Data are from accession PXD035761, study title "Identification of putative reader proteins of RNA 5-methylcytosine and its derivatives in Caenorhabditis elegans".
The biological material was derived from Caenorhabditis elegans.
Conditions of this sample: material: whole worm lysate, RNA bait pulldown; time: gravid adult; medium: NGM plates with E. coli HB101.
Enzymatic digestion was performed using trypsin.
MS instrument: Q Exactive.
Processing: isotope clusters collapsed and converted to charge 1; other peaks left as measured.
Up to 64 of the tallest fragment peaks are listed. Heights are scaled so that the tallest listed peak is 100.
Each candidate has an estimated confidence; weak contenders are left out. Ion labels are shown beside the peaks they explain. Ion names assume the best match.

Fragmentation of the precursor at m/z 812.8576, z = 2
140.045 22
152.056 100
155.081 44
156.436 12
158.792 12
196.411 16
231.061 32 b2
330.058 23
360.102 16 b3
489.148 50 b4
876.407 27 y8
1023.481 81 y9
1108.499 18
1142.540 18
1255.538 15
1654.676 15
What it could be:
- N(deam)DEELFNNTSQANK: fairly high
Formula: C66H101N19O29
Protein's organism: Caenorhabditis elegans
Neutral mass: 1623.701 Da
Residues whose order the peaks leave open: N1-D2, N7-K14